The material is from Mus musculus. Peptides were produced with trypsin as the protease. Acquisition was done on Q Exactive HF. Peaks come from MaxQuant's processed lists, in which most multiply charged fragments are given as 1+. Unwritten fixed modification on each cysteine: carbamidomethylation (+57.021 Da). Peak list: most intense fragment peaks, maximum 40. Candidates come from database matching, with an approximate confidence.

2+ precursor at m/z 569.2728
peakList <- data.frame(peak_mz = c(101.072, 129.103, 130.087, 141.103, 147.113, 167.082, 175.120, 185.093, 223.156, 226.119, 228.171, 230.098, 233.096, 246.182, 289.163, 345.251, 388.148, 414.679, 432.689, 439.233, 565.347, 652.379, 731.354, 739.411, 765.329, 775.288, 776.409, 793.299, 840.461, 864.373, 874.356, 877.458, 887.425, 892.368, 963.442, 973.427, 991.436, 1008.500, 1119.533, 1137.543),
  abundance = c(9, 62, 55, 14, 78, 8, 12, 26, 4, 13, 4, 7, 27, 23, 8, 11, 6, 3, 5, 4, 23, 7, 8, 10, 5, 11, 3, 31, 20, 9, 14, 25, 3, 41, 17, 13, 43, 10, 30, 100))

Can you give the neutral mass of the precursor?
Neutral mass: 1136.531 Da; formula: (m/z − 1.00728) × 2.

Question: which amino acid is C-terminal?
Lysine, written K.

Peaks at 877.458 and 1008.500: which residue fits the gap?
The spacing of 131.042 matches methionine (M), whose residue mass is 131.040.

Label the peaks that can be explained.
m/z 129.103: y(1)-H2O
m/z 130.087: y(1)-NH3
m/z 147.113: y(1)
m/z 228.171: y(2)-H2O
m/z 233.096: a(2)
m/z 246.182: y(2)
m/z 345.251: y(3)
m/z 388.148: b(6)-H2O++
m/z 439.233: y(7)++
m/z 775.288: b(6)-H2O
m/z 776.409: y(6)
m/z 793.299: b(6)
m/z 864.373: a(7)
m/z 874.356: b(7)-H2O
m/z 877.458: y(7)
m/z 892.368: b(7)
m/z 963.442: a(8)
m/z 973.427: b(8)-H2O
m/z 991.436: b(8)
m/z 1008.500: y(8)
m/z 1137.543: parent

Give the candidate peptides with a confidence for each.
EMTCRDVVK (firm, 99%)

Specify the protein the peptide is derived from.
Proteasome subunit alpha type-3 (Psma3, O70435), residues 184 to 192.

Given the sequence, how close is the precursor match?
Calculation gives m/z 569.2732, hence an error of -0.7 ppm.

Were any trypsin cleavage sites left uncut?
1, located after R5.